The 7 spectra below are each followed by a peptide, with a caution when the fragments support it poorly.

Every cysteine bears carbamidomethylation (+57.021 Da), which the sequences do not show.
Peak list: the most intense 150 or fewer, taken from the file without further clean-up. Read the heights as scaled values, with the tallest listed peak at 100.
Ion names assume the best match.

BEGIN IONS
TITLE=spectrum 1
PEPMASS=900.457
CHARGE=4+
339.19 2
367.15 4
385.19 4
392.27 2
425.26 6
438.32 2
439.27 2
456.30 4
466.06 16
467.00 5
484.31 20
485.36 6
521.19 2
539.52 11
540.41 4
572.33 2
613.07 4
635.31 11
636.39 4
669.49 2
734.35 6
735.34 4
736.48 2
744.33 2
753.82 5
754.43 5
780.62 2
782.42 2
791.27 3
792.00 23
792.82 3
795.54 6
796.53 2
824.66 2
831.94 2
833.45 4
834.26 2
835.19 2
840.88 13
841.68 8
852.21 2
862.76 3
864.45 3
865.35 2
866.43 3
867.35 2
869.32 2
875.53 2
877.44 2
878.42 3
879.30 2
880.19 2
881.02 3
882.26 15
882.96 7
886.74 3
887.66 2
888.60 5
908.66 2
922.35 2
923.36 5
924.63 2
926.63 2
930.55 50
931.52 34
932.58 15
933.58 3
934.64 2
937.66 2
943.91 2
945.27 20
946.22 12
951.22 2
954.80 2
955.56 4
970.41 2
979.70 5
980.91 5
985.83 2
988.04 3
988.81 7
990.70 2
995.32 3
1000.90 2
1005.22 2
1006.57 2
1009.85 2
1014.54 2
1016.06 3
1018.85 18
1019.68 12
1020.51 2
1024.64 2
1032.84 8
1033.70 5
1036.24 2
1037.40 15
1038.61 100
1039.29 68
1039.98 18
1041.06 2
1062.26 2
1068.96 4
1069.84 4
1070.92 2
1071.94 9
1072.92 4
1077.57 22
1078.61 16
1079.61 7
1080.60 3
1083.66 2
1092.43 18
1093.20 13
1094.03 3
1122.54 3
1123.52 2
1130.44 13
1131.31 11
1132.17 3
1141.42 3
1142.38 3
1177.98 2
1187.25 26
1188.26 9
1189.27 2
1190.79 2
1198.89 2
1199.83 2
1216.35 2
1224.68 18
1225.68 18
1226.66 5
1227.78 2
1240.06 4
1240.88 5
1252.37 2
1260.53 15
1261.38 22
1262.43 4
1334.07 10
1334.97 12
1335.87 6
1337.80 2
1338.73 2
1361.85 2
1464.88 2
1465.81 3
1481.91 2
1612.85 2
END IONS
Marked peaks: y(3)+ +GCR 392.27, y(4)+ +E 521.19, y(5)+ +N 635.31, y(6)+ +V 734.35, y(7)+ +V 833.45, y(8)+ +P 930.55, y(8)++ 466.06, y(9)+ +F 1077.57, y(9)++ 539.52, y(10)+ +F 1224.68, y(11)+ +I 1337.80, y(28)+++ 1038.61, b(4)+ 385.19, b(5)+ +V 484.31, b(9)+ 780.62, b(20)++ 979.70, b(21)++ +D 1037.40, b(22)++ +W 1130.44, b(24)++ +IF 1260.53, b(25)++ +F 1334.07, b(5)+ 13C 485.36, y(5)+ 13C 636.39, y(7)+ 13C 834.26, y(8)+ 13C 931.52, y(9)+ 13C 1078.61, y(11)+ 13C 1338.73
Best match: EAALVPAGAKPPALSDQDILDWIFFPVVNEGCR picked at isotope +3 (prob. 75%); EAALVPAGAKPPALSDQ[Deamidated]DILDWIFFPVVNEGCR picked at isotope +2 (prob. 20%)
Either deamidation, or the instrument picked a heavier isotope.
Taxon: Chlamydomonas reinhardtii

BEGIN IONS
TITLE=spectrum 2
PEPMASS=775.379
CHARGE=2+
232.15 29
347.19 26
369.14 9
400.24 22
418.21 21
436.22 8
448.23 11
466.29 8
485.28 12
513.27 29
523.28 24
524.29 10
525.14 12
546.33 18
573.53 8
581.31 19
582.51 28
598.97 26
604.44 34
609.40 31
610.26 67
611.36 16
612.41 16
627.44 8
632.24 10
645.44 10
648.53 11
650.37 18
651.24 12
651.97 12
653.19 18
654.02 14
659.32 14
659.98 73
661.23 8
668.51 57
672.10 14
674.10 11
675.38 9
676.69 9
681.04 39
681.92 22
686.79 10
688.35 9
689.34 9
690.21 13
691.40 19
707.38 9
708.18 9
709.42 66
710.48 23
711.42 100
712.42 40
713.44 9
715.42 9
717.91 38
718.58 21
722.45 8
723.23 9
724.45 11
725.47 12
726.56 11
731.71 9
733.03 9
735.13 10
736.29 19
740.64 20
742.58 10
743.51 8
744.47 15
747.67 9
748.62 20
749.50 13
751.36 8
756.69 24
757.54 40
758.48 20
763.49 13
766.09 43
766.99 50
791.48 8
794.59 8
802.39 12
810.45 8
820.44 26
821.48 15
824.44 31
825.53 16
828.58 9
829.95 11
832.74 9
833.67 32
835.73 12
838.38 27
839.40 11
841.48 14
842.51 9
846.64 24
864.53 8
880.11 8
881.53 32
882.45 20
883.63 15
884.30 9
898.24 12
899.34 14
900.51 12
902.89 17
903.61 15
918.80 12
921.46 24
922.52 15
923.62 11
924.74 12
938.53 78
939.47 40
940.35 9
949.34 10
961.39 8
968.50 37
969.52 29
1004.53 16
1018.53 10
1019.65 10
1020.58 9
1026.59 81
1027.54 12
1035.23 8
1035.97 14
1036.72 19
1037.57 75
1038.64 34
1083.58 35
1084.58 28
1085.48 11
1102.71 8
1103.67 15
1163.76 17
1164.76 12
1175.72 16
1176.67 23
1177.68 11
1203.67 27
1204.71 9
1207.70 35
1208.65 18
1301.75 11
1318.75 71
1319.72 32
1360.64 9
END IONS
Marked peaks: y(2)+ +GR 232.15, y(3)+ +N[Deamidated] 347.19, y(4)+ +A 418.21, y(5)+ +K 546.33, y(6)+ +Y 709.42, y(7)+ +D 824.44, y(8)+ +N 938.53, y(9)+ +V 1037.57, y(11)+ +GL 1207.70, y(11)++ 604.44, y(12)++ +Q 668.51, y(13)++ +V 717.91, b(4)+ 400.24, b(5)+ +L 513.27, b(6)+ +V 612.41, b(8)+ +ND 841.48, b(9)+ +Y 1004.53, b(11)+ +KA 1203.67, b(12)+ +N[Deamidated] 1318.75, y(6)-H2O+ 691.40, y(8)-NH3+ 921.46, y(6)+ 13C 710.48, y(7)+ 13C 825.53, b(8)+ 13C 842.51, y(8)-NH3+ 13C 922.52, y(8)+ 13C 939.47, y(9)+ 13C 1038.64, b(11)+ 13C 1204.71, y(11)+ 13C 1208.65, b(12)+ 13C 1319.72
Best match: DVQGLVNDYKAN[Deamidated]GR (prob. 99%)

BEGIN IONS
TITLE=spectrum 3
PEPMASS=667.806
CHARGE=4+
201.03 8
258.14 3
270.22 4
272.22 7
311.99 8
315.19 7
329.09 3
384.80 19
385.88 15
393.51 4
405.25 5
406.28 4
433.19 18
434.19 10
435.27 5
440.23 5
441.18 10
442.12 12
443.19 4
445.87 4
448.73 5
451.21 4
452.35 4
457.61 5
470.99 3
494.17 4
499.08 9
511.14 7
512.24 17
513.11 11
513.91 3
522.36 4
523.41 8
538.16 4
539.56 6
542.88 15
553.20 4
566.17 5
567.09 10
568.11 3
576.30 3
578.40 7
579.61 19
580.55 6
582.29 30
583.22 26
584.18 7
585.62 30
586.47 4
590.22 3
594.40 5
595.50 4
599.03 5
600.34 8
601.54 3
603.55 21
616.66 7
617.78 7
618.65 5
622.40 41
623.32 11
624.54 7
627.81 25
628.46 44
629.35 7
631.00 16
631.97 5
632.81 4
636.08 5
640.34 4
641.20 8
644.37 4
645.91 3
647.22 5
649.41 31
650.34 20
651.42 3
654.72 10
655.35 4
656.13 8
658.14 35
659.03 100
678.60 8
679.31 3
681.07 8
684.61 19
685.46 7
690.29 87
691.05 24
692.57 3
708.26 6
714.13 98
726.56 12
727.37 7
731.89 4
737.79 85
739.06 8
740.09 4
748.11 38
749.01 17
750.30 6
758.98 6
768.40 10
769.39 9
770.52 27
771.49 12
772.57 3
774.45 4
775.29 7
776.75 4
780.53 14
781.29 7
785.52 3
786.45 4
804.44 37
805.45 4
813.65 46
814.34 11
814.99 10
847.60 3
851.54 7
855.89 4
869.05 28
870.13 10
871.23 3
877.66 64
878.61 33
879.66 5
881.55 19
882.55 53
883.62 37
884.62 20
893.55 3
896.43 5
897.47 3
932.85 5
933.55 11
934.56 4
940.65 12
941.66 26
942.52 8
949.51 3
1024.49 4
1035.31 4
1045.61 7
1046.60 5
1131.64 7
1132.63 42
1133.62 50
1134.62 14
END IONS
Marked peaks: y(6)+ 770.52, y(10)++ 603.55, y(12)++ +CE 748.11, y(12)+++ 499.08, y(13)++ +M 813.65, y(13)+++ 542.88, y(14)++ +Q 877.66, y(14)+++ 585.62, y(15)++ +Q 941.66, y(16)+++ +W 690.29, y(18)+++ +AA 737.79, y(19)+++ +E 780.53, b(2)+ +QE 258.14, b(3)+ +A 329.09, b(6)+ +EAA 600.34, b(7)+ +W 786.45, b(4)-NH3+ 441.18, b(5)-NH3+ 512.24, b(6)-H2O+ 582.29, b(7)-H2O+ 768.40, y(20)+++ or y(13)-H2O++ 804.44, y(8)+ or b(16)-H2O++ 940.65, y(6)+ 13C 771.49
Best match: QEAEAAWQQMCEQHGLPTHIFR picked at isotope +1 (prob. 99%)
Taxon: Chlamydomonas reinhardtii

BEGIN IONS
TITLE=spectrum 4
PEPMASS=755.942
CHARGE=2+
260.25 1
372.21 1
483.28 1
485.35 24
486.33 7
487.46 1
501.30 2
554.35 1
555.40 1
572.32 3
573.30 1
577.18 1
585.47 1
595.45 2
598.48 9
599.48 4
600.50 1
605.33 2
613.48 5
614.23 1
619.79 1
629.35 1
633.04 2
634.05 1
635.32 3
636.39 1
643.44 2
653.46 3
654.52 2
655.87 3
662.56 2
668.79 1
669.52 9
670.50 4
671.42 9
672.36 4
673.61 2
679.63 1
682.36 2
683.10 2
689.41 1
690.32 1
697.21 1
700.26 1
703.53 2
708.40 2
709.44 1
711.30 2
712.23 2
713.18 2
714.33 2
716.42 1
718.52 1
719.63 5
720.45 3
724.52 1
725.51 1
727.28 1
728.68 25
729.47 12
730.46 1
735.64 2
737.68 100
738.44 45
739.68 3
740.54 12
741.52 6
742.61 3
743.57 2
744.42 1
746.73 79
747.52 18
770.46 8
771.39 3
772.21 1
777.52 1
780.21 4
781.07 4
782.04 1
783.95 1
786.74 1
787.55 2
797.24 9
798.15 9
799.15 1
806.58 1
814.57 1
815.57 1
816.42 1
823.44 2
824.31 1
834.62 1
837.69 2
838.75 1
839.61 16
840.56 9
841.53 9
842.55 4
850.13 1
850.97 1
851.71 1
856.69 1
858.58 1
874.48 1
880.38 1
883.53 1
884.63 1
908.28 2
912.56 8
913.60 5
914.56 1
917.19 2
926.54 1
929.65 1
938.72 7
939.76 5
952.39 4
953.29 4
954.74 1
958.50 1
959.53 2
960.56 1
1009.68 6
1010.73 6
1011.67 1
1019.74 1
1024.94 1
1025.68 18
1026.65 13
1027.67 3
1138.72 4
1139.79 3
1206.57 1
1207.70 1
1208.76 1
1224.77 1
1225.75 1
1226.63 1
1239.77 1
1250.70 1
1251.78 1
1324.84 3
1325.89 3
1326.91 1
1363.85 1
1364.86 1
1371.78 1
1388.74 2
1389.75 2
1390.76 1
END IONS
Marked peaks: y(4)+ 485.35, y(5)+ +L 598.48, y(6)+ +A 669.52, y(7)+ +A 740.54, y(8)+ +V 839.61, y(9)+ +V 938.72, y(10)+ +A 1009.68, y(11)+ +E 1138.72, y(12)+ +W 1324.84, b(4)+ 501.30, b(5)+ +A 572.32, b(6)+ +V 671.42, b(7)+ +V 770.46, b(8)+ +A 841.53, b(9)+ +A 912.56, b(10)+ +L 1025.68, b(6)-H2O+ 653.46, b(8)-H2O+ 823.44, parent-H2O++ 746.73, y(4)+ 13C 486.33, b(5)+ 13C 573.30, y(5)+ 13C 599.48, y(6)+ 13C 670.50, b(6)+ 13C 672.36, y(7)+ 13C 741.52, b(7)+ 13C 771.39, b(8)-H2O+ 13C 824.31, y(8)+ 13C 840.56, b(8)+ 13C 842.55, b(9)+ 13C 913.60, b(10)+ 13C 1026.65, y(11)+ 13C 1139.79, y(12)+ 13C 1325.89
Best match: GKWEAVVAALPQLK picked at isotope +1 (prob. 99%)

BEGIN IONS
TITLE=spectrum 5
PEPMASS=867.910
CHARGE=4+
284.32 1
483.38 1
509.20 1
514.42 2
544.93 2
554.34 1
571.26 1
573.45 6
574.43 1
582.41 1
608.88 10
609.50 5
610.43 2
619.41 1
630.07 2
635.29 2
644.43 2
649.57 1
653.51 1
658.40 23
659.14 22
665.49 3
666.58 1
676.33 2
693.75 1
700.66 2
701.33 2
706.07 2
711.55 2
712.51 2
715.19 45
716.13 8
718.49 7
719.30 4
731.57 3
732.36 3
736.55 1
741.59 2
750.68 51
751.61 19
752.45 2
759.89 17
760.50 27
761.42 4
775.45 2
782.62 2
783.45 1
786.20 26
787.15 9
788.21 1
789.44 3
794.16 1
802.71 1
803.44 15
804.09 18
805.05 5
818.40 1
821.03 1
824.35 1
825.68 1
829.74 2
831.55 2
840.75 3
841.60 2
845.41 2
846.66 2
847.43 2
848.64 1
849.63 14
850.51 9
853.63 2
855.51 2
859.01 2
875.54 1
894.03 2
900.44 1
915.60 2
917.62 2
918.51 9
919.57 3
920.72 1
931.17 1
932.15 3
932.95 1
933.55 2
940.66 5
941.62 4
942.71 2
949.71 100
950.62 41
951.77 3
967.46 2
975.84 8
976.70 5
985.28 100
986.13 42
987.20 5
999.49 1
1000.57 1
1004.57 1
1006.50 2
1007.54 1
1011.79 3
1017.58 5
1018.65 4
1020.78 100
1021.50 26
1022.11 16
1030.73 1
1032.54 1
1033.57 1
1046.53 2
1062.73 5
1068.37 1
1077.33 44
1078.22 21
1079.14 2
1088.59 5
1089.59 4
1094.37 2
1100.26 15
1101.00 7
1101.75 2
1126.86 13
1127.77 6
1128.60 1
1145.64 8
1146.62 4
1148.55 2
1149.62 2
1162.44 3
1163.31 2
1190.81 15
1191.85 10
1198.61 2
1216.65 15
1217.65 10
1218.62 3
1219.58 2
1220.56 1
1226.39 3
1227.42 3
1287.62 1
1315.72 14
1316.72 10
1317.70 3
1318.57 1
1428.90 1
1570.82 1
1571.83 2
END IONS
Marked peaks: y(7)+ 804.09, y(9)+ +MA 1006.50, y(11)+ +AA 1148.55, y(15)++ 759.89, y(16)++ +S 803.44, y(18)++ +YE 949.71, y(19)++ +A 985.28, y(20)++ +A 1020.78, y(24)++ 1190.81, y(25)++ +A 1226.39, y(33)+++ 1100.26, b(8)+ 789.44, b(9)+ +E 918.51, b(10)+ +V 1017.58, b(11)+ +A 1088.59, b(12)+ +G 1145.64, b(13)+ +A 1216.65, b(13)++ 608.88, b(14)+ +V 1315.72, b(15)++ +L 715.19, b(19)++ 932.15, y(6)-NH3+ 659.14, b(14)++ or y(6)-H2O+ 658.40, b(17)++ or y(7)-H2O+ 786.20, y(10)+ or y(21)++ 1077.33, y(22)++ or y(34)-H2O+++ 1126.86, y(7)+ 13C 805.05, b(9)+ 13C 919.57, y(9)+ 13C 1007.54, b(10)+ 13C 1018.65, b(12)+ 13C 1146.62, y(11)+ 13C 1149.62, b(13)+ 13C 1217.65, b(14)+ 13C 1316.72
Best match: AVIDDGFAEVAGAVLAAYESGELAAAMAQGHDGYK picked at isotope +1 (prob. 95%)
Taxon: Chlamydomonas reinhardtii

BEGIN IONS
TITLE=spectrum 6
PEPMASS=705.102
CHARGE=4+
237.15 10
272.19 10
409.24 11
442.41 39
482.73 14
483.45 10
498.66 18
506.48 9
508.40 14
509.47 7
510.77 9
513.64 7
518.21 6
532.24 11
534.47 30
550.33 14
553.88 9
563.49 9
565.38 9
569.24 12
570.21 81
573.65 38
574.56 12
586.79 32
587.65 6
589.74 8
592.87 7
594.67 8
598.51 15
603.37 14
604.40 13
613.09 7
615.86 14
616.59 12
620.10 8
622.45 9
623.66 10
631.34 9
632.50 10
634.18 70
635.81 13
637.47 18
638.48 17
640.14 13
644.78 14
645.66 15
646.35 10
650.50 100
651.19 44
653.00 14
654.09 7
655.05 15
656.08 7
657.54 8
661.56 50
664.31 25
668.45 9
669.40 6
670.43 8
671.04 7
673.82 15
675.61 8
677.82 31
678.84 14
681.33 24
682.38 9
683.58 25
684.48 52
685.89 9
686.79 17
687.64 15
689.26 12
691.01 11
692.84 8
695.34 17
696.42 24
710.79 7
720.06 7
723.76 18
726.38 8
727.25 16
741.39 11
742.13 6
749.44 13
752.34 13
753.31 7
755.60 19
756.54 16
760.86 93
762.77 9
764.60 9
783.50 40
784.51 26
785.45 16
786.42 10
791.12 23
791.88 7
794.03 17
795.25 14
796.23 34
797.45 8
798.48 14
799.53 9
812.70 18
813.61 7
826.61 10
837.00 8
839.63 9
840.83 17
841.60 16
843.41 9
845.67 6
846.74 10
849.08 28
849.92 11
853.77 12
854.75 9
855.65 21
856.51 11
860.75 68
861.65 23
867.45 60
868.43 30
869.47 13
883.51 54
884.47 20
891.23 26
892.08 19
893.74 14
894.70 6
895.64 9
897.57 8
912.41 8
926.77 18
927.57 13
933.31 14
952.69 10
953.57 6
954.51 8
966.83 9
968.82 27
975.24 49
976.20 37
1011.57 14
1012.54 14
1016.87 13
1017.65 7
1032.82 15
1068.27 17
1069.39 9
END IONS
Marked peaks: y(2)+ +PR 272.19, y(3)+ +H 409.24, y(4)+ +V 508.40, y(5)+ +E 637.47, y(7)+ +QF 912.41, y(12)++ 741.39, y(13)++ +V 791.12, y(14)++ +E 855.65, y(15)++ +A 891.23, y(16)++ +A 926.77, y(17)++ +P 975.24, y(17)+++ 650.50, y(18)++ +D 1032.82, y(19)++ +A 1068.27, y(23)+++ 860.75, b(2)+ +HV 237.15, b(5)+ +AEL 550.33, b(6)+ +M 681.33, b(7)+ +A 752.34, b(8)+ +D 867.45, b(10)++ +PA 518.21, b(17)++ 895.64, b(18)++ +N 952.69, b(6)+ 13C 682.38, b(7)+ 13C 753.31, b(8)+ 13C 868.43
Best match: HVAELMADPAAEVKPMVNQFEVHPR picked at isotope +2 (prob. 95%)
Taxon: Chlamydomonas reinhardtii

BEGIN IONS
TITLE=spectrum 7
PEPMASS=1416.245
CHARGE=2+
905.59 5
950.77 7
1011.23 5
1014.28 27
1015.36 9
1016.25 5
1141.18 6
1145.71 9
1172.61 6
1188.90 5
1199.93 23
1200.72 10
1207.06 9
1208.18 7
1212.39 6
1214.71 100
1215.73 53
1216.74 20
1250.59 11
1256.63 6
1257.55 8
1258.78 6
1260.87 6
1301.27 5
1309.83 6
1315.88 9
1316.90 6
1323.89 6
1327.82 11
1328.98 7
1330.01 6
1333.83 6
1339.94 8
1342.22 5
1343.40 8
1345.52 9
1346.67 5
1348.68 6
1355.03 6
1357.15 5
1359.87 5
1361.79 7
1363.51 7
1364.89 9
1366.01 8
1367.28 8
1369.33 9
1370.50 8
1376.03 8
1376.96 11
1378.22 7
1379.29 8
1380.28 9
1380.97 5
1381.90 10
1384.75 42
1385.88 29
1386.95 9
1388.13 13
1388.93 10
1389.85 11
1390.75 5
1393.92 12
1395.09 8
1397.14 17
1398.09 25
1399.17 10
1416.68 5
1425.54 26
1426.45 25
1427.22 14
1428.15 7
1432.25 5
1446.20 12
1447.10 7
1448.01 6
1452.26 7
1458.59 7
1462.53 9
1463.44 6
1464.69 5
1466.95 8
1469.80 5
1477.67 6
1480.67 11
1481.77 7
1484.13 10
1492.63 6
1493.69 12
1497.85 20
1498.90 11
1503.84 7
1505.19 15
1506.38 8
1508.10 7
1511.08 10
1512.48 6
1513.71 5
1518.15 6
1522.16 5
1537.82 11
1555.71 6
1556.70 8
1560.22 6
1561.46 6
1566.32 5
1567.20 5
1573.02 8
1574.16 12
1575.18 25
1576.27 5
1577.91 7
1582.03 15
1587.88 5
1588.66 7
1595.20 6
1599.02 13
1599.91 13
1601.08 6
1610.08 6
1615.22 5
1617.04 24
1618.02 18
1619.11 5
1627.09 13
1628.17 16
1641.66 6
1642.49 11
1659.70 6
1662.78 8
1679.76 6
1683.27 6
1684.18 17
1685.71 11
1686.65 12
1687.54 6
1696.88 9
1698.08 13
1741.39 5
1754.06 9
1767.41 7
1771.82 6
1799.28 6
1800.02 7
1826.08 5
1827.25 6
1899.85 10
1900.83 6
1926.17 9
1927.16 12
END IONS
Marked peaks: y(10)+ 1214.71, y(11)+ +I 1327.82, y(12)+ +G 1384.75, y(13)+ +L 1497.85, y(15)+ +AQ 1696.88, y(17)+ +TQ 1926.17, b(8)+ 905.59, b(12)+ 1333.83, b(14)+ +LG 1503.84, b(15)+ +I 1617.04, b(15)-H2O+ 1599.02, y(10)+ 13C 1215.73, y(11)+ 13C 1328.98, y(12)+ 13C 1385.88, y(13)+ 13C 1498.90, b(15)+ 13C 1618.02, y(17)+ 13C 1927.16
Best match: YVLDLSTLTQAQLGIPLTFSMEYVK picked at isotope +1 (prob. 90%)
Taxon: Chlamydomonas reinhardtii

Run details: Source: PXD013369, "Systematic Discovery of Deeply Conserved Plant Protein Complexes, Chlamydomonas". Taxonomy: Chlamydomonas reinhardtii. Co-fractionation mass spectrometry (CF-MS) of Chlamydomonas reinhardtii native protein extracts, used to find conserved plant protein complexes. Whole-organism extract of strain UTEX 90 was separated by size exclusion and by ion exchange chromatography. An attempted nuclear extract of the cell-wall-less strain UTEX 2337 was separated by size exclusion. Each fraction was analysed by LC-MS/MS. The sample: run type: fraction series; strain: UTEX 2337 (cell wall-less); material: whole cells; extract: nuclear extract (CelLytic PN kit); method: size exclusion fractionation (BioSep-SEC-s4000), Orbitrap Fusion; fraction: 34. The protease here was trypsin. Expect fragment mass errors of up to 0.5 m/z.